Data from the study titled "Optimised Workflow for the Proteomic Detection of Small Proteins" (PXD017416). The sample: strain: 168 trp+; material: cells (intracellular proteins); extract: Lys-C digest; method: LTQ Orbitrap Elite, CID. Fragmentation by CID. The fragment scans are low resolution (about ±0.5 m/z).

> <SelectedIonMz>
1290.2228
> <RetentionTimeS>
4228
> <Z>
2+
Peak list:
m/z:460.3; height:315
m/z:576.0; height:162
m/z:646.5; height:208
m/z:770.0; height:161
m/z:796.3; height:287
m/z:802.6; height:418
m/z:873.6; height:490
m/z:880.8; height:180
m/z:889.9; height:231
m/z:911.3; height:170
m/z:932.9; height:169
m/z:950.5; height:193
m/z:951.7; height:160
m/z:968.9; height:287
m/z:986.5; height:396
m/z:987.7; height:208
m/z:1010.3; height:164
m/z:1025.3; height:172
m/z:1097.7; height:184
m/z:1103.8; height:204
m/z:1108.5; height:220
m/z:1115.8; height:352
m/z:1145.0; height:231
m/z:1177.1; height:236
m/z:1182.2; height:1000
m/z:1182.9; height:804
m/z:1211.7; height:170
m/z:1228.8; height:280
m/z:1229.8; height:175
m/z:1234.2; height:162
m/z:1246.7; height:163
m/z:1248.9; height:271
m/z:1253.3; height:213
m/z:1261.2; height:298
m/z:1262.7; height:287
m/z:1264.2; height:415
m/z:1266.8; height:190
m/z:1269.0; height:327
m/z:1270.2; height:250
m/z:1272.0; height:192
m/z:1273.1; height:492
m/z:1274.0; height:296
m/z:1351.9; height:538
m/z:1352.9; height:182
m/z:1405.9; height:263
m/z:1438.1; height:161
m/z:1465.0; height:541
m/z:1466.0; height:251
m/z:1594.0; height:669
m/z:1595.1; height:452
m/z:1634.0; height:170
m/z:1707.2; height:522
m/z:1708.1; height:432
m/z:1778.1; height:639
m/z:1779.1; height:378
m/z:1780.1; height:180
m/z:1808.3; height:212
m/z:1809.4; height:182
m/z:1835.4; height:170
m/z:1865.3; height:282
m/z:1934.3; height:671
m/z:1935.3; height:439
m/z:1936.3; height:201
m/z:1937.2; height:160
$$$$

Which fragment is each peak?
460.3: y4; 646.5: y6; 802.6: y8; 873.6: y9; 986.5: y10; 1115.8: y11; 1228.8: y12; 1808.3: y18; 1865.3: y19; 1936.3: y20; 968.9: y20++; 1025.3: y21++; 1182.2: y25++; 1246.7: y26++; 1351.9: b15; 1465.0: b16; 1594.0: b17; 1707.2: b18; 1778.1: b19; 1934.3: b21; 1097.7: y11-H2O; 1211.7: y12-NH3; 1145.0: y24-H2O++; 987.7: y10 iso1; 1229.8: y12 iso1; 1352.9: b15 iso1; 1466.0: b16 iso1; 1595.1: b17 iso1; 1708.1: b18 iso1; 1779.1: b19 iso1; 1809.4: y18 iso1; 1935.3: b21 iso1; 1937.2: y20 iso1

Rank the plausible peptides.
* SEGTGVIAGGPVRAVLELAGVADILSK, 0.99

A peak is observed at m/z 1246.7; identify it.
It is y26++ at m/z 1246.7: the last 26 residues (EGTGVIAGGPVRAVLELAGVADILSK), charge 2+.

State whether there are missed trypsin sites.
Uncut after R13; total 1.